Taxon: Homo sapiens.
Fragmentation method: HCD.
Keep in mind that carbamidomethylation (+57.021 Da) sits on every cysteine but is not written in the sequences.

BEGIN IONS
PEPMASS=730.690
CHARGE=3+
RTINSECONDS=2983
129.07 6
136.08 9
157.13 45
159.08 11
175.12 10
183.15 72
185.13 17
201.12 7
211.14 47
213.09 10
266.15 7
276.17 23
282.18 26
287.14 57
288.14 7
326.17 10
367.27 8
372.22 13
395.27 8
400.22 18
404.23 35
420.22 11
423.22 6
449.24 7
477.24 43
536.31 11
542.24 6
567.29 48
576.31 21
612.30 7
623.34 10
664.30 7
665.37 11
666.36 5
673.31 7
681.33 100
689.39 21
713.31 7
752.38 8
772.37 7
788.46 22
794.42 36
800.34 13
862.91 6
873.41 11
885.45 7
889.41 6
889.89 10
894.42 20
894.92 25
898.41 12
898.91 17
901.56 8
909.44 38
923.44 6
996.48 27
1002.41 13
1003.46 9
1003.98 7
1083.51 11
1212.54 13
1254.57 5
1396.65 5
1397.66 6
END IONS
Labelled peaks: 175.12 [y1], 276.17 [y2], 404.23 [y3], 567.29 [y4], 681.33 [y5], 794.42 [y6], 909.44 [y7], 996.48 [y8], 1083.51 [y9], 1254.57 [y11], 898.41 [y16^2], 185.13 [b2], 282.18 [b3], 395.27 [b4], 1396.65 [b14], 664.30 [y5-NH3], 889.41 [y16-H2O^2], 889.89 [y16-NH3^2], 157.13 [a2], 367.27 [a4], 183.15 [int IP-CO], 201.12 [int LS], 211.14 [int IP], 213.09 [int PD], 326.17 [int IPD], 423.22 [int PIPD], 536.31 [int PIPDL], 542.24 [int PDLSE], 623.34 [int PIPDLS], 136.08 [immonium Y], 898.91 [y16^2+i], 1397.66 [b14+i]
Proposed peptide: AIPIPDLSEGNSSDINYQTR
Estimated confidence: 0.90
PTMs: none
Calculated monoisotopic mass: 2189.0600 Da
Share of listed intensity explained: 61%
Protein match: Tyrosine-protein phosphatase non-receptor type 12 (PTPN12, Q05209)
Residues: 544-563
Protein's organism: Homo sapiens
Measured neutral mass: 2189.048 Da